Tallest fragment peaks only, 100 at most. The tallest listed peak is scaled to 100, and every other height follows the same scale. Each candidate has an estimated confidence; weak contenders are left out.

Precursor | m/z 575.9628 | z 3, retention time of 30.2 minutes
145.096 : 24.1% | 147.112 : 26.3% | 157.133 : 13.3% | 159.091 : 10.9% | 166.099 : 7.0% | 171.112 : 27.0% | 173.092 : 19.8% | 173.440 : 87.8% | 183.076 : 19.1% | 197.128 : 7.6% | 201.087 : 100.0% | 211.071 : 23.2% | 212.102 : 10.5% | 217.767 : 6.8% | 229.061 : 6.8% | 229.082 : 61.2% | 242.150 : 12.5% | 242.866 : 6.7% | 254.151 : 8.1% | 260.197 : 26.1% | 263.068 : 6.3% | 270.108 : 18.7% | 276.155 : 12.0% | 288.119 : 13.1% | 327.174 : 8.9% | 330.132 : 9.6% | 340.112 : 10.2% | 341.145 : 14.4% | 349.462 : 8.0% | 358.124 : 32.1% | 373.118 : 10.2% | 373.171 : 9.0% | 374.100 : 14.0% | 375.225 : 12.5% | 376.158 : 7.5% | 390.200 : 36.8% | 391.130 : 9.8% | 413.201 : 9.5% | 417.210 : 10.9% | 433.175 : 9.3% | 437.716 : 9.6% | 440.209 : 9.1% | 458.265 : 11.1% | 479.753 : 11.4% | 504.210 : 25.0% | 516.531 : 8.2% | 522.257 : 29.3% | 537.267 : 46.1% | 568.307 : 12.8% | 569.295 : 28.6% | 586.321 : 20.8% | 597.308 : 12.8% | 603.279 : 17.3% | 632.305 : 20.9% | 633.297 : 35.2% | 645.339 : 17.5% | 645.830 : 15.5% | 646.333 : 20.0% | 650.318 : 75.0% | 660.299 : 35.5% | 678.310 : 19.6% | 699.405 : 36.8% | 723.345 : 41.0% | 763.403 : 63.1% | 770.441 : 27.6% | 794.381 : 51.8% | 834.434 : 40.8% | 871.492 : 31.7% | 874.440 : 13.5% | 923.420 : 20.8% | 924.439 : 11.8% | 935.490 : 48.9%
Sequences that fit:
  VAGTEYGITAIQM(ox)DIK (confident, 99%)
Modified residues: oxidation on M13; Precursor mass error: +0.6 ppm; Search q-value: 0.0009; Source protein: Polyribonucleotide nucleotidyltransferase (pnp, Q18BI4); Species: Clostridioides difficile; Precursor neutral mass: 1724.867 Da; Stretches of unproven order: V1-A2, G3-G7
Fragment ions:
147.112: y_1
171.112: b_2
260.197: y_2
270.108: int. GTE-H2O
288.119: int. GTE
375.225: y_3
391.130: int. QM(ox)D
440.209: b_5-H2O
504.210: int. IQM(ox)D
522.257: y_4
586.321: y_5-CH4SO
603.279: b_6-H2O
632.305: y_5-H2O
633.297: y_5-NH3
650.318: y_5
660.299: b_7-H2O
678.310: b_7
699.405: y_6-CH4SO
763.403: y_6
770.441: y_7-CH4SO
834.434: y_7
871.492: y_8-CH4SO
874.440: b_9-H2O
935.490: y_8

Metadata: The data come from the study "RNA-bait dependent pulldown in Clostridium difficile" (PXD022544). Sample from Clostridioides difficile 630. Digestion: trypsin. Acquisition: HCD on Orbitrap Fusion.